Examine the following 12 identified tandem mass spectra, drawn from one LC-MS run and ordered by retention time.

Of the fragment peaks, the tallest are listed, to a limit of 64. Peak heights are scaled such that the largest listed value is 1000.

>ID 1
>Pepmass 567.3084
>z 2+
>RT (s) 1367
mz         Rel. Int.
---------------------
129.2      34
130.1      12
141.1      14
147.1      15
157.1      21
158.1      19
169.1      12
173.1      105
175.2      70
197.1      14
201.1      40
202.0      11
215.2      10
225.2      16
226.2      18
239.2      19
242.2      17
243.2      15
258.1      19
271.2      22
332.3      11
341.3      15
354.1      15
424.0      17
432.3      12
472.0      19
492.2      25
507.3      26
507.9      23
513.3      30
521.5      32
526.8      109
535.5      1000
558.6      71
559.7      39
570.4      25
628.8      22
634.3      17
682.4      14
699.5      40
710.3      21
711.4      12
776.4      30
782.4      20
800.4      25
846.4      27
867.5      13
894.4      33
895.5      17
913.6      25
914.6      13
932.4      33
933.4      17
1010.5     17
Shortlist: {"RITEGAAM(ox)IR": 0.90}
Error: -0.0 ppm
Share of listed intensity explained: 11%
Peak identities: 175.2 y1; 699.5 b7; 157.1 y1-H2O; 271.2 y2-NH3; 129.2 a1; 558.6 parent-H2O++

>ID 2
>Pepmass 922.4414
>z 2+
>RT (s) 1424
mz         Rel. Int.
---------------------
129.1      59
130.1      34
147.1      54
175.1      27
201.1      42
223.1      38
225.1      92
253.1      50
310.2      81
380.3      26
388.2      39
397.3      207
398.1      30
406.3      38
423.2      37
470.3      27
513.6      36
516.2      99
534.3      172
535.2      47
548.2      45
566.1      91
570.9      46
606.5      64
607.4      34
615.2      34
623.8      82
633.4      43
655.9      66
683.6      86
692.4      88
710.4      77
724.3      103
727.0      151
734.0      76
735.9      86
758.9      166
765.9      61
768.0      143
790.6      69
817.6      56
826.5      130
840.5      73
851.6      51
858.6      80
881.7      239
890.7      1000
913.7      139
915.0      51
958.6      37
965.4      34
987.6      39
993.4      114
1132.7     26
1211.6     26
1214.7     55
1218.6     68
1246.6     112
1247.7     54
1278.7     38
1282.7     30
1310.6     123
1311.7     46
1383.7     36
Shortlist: {"EAIHDGRVDM(ox)AVHSYK": 0.99}
Error: -0.0 ppm
Share of listed intensity explained: 36%
Peak identities: 147.1 y1; 310.2 y2; 397.3 y3; 534.3 y4; 633.4 y5; 851.6 y7; 1278.7 y11; 765.9 y13++; 201.1 b2; 993.4 b9; 1211.6 b11; 1310.6 b12; 724.3 b13++; 768.0 b14++; 129.1 y1-H2O; 516.2 y4-H2O; 548.2 b5-H2O; 758.9 b14-H2O++; 423.2 a4; 965.4 a9; 913.7 parent-H2O++; 398.1 y3 13C; 535.2 y4 13C; 1311.7 b12 13C

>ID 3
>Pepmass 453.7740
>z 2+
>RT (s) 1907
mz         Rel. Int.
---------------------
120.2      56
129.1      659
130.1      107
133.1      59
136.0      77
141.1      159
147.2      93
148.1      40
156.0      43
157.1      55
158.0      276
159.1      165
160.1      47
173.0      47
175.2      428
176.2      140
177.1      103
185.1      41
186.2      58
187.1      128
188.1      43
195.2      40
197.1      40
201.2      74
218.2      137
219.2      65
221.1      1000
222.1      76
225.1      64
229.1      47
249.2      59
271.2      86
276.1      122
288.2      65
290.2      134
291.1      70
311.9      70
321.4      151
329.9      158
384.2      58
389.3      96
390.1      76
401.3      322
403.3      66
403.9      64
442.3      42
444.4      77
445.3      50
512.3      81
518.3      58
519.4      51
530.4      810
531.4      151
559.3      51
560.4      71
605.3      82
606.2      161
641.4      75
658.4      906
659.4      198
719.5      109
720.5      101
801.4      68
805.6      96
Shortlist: {"TFKELLR": 0.99}
Error: -0.0 ppm
Share of listed intensity explained: 53%
Peak identities: 175.2 y1; 288.2 y2; 401.3 y3; 530.4 y4; 658.4 y5; 329.9 y5++; 805.6 y6; 403.3 y6++; 249.2 b2; 157.1 y1-H2O; 158.0 y1-NH3; 271.2 y2-NH3; 512.3 y4-H2O; 641.4 y5-NH3; 221.1 a2; 120.2 imm(F); 531.4 y4 13C; 659.4 y5 13C

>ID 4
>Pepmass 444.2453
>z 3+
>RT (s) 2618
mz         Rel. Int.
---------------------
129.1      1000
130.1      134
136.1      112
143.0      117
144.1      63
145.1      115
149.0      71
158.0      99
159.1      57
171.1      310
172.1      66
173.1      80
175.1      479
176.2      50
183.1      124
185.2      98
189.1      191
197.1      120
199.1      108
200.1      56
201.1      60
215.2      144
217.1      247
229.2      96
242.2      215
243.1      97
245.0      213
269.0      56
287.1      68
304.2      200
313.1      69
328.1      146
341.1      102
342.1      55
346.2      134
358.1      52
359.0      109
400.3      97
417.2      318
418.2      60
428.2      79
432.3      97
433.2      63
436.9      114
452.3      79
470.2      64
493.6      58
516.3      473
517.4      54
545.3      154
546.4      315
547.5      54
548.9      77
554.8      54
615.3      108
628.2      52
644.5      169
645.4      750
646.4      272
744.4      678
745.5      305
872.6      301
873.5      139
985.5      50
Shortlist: {"TDEIKVEVLER": 0.99}
Error: +0.1 ppm
Share of listed intensity explained: 52%
Peak identities: 175.1 y1; 304.2 y2; 417.2 y3; 516.3 y4; 645.4 y5; 744.4 y6; 872.6 y7; 436.9 y7++; 985.5 y8; 493.6 y8++; 615.3 y10++; 217.1 b2; 346.2 b3; 158.0 y1-NH3; 287.1 y2-NH3; 400.3 y3-NH3; 548.9 y9-H2O++; 199.1 b2-H2O; 328.1 b3-H2O; 189.1 a2; 418.2 y3 13C; 517.4 y4 13C; 646.4 y5 13C; 745.5 y6 13C; 873.5 y7 13C

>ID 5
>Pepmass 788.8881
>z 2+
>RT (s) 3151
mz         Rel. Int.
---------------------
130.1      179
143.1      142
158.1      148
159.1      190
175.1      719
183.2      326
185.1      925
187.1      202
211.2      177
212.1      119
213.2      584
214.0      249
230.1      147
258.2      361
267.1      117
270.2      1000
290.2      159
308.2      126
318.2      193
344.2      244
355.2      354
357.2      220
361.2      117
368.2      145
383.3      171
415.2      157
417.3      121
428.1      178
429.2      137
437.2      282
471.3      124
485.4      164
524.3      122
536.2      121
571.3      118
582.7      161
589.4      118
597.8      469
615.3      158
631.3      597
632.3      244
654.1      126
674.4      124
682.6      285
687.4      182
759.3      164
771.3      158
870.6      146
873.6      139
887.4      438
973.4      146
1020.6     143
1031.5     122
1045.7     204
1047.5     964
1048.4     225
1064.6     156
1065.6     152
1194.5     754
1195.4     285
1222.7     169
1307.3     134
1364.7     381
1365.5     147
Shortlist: {"LVGLFC(cam)QQGHFDR": 0.99}
Error: +0.0 ppm
Share of listed intensity explained: 56%
Peak identities: 175.1 y1; 290.2 y2; 437.2 y3; 631.3 y5; 759.3 y6; 887.4 y7; 1047.5 y8; 524.3 y8++; 1194.5 y9; 597.8 y9++; 1364.7 y11; 213.2 b2; 270.2 b3; 383.3 b4; 158.1 y1-NH3; 185.1 a2; 355.2 a4; 632.3 y5 13C; 1048.4 y8 13C; 1195.4 y9 13C; 1365.5 y11 13C

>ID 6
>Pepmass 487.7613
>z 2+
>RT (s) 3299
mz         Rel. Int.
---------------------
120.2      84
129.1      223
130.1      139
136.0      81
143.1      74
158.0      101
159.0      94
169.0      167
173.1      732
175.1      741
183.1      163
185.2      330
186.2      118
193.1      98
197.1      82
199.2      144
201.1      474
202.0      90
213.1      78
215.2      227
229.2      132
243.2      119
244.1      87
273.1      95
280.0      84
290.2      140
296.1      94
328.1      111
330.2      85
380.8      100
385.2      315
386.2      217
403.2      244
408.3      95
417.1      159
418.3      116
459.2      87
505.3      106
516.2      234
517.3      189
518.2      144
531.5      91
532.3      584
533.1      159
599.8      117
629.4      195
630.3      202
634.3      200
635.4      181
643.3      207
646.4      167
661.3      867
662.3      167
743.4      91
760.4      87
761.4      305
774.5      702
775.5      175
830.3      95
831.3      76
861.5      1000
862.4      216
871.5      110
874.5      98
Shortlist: {"LSLEELDR": 0.99}
Error: +0.0 ppm
Share of listed intensity explained: 53%
Peak identities: 175.1 y1; 290.2 y2; 403.2 y3; 532.3 y4; 661.3 y5; 774.5 y6; 861.5 y7; 201.1 b2; 158.0 y1-NH3; 273.1 y2-NH3; 385.2 y3-H2O; 643.3 y5-H2O; 183.1 b2-H2O; 296.1 b3-H2O; 173.1 a2; 662.3 y5 13C; 775.5 y6 13C; 862.4 y7 13C

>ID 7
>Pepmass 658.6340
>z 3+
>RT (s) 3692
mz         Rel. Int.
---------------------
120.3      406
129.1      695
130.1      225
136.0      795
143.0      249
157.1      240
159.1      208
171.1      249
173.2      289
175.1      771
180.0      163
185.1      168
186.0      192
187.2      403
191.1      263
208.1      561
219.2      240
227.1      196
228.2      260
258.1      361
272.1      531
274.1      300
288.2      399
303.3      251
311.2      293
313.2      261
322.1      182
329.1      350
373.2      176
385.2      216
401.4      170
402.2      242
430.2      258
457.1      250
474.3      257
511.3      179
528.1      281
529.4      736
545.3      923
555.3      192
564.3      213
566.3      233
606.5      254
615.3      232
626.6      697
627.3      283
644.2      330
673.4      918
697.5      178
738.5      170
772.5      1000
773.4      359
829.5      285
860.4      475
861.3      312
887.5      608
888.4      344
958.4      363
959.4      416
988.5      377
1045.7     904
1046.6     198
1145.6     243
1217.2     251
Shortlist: {"IAFADGSFDYDGADPERK": 0.90}
Error: -0.1 ppm
Share of listed intensity explained: 27%
Peak identities: 303.3 y2; 529.4 y4; 644.2 y5; 772.5 y7; 887.5 y8; 185.1 b2; 129.1 y1-H2O; 511.3 y4-H2O; 385.2 b4-H2O; 157.1 a2; 120.3 imm(F); 136.0 imm(Y); 773.4 y7 13C; 888.4 y8 13C

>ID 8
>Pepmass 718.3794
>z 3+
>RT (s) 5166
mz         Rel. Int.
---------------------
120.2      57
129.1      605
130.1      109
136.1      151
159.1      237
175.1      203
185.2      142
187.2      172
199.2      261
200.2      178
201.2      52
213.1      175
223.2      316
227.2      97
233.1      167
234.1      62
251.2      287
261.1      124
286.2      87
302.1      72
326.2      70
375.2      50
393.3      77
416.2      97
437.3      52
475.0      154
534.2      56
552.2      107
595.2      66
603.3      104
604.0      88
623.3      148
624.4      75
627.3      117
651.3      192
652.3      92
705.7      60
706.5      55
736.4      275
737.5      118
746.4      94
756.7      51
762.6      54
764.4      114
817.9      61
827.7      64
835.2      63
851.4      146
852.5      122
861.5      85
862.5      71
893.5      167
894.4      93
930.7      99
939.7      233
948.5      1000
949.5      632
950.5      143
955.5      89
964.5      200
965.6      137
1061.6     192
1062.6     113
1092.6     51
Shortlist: {"HLGEDVLEAKLPDITEFAR": 0.99}
Error: -0.0 ppm
Share of listed intensity explained: 57%
Peak identities: 175.1 y1; 393.3 y3; 623.3 y5; 736.4 y6; 851.4 y7; 948.5 y8; 475.0 y8++; 1061.6 y9; 251.2 b2; 437.3 b4; 552.2 b5; 651.3 b6; 326.2 b6++; 764.4 b7; 893.5 b8; 964.5 b9; 1092.6 b10; 603.3 b11++; 375.2 y3-H2O; 233.1 b2-H2O; 534.2 b5-H2O; 746.4 b7-H2O; 223.2 a2; 120.2 imm(F); 624.4 y5 13C; 652.3 b6 13C; 737.5 y6 13C; 894.4 b8 13C; 949.5 y8 13C; 965.6 b9 13C; 1062.6 y9 13C

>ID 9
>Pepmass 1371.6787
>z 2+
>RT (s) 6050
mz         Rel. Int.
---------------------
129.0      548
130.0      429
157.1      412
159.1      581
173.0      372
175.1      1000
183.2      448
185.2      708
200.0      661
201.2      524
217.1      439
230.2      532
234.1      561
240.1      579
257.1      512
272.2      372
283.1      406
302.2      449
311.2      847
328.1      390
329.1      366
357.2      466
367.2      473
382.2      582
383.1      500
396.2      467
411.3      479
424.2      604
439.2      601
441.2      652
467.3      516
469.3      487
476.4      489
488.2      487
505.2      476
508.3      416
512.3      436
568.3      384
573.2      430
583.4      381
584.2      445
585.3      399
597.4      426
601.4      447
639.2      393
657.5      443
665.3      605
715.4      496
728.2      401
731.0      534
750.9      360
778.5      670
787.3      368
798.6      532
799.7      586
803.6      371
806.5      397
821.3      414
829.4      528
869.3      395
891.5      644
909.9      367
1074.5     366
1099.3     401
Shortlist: {"LAQQAAGSAVAYLDDETM(ox)LLSATTASK": 0.90}
Error: -0.0 ppm
Share of listed intensity explained: 19%
Peak identities: 234.1 y2; 665.3 y7; 778.5 y8; 891.5 y9; 806.5 y15++; 185.2 b2; 441.2 b4; 512.3 b5; 583.4 b6; 424.2 b4-NH3; 157.1 a2

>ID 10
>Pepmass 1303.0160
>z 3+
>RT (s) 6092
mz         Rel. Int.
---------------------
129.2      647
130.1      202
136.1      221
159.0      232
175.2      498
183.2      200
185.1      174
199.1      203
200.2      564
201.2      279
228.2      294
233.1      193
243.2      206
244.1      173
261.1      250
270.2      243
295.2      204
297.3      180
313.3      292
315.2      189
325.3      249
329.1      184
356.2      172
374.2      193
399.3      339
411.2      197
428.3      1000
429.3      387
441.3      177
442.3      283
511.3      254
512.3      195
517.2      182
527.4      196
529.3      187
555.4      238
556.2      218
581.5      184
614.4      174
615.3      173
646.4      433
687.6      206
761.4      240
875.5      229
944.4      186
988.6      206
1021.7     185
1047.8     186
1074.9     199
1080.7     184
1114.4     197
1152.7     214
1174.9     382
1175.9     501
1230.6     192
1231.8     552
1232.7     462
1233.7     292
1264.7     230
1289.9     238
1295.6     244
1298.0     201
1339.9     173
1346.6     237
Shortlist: {"AKIELSSSQSTSINLPYITVDADKNPLFLDEQLTR": 0.90}
Error: -0.0 ppm
Share of listed intensity explained: 28%
Peak identities: 175.2 y1; 517.2 y4; 646.4 y5; 761.4 y6; 1021.7 y8; 511.3 y8++; 1174.9 y20++; 200.2 b2; 313.3 b3; 442.3 b4; 555.4 b5; 944.4 b9; 183.2 b2-NH3; 295.2 b3-H2O; 527.4 a5; 614.4 a6; 136.1 imm(Y)

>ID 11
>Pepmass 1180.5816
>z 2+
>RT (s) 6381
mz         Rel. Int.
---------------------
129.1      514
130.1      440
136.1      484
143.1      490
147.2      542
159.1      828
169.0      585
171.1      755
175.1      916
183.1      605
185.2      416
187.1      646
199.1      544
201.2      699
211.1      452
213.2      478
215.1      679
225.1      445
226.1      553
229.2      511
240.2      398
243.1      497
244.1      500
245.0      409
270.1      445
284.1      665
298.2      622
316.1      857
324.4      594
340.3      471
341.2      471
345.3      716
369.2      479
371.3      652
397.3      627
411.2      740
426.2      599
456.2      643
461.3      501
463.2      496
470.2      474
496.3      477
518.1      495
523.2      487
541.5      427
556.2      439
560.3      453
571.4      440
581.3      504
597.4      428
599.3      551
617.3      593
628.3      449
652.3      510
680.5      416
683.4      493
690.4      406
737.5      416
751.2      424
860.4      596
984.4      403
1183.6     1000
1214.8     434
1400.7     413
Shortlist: {"LMEWVAMVGC(cam)PIIGINDSAGAR": 0.90}
Error: -0.0 ppm
Share of listed intensity explained: 15%
Peak identities: 175.1 y1; 461.3 y5; 690.4 y7; 860.4 y9; 1183.6 y12; 1400.7 y14; 560.3 b4; 159.1 imm(W)

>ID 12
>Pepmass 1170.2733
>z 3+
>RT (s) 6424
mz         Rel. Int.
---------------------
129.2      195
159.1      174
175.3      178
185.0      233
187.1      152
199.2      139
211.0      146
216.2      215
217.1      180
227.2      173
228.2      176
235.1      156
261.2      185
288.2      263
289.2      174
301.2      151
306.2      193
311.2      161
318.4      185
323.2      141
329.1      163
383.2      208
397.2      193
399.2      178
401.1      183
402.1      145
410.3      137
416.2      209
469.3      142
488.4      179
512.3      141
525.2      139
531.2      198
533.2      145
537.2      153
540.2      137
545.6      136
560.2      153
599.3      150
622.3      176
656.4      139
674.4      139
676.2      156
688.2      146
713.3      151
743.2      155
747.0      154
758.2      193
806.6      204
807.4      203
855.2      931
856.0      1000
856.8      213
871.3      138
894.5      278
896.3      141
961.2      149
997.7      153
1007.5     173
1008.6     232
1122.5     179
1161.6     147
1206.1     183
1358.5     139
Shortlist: {"FSALNTAVWSGGSFIYVPPGVHVDIPLQAYFR": 0.90}
Error: +0.0 ppm
Share of listed intensity explained: 28%
Peak identities: 175.3 y1; 399.2 y6++; 894.5 y7; 1007.5 y8; 1122.5 y9; 1358.5 y11; 758.2 y13++; 806.6 y14++; 855.2 y15++; 235.1 b2; 306.2 b3; 533.2 b5; 288.2 b3-H2O; 401.1 b4-H2O; 159.1 imm(W)

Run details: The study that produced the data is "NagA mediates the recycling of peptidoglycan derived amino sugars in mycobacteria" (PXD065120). Sample source (organism): Mycolicibacterium smegmatis. Recorded for this sample: material: whole cells; medium: Middlebrook 7H9; time: mid-exponential phase (OD600 0.8); genotype: nagA deletion mutant. Proteins were cut into peptides with trypsin. The peptides were measured on Orbitrap Fusion. Fragment masses are of low resolution, good to about 0.5 m/z.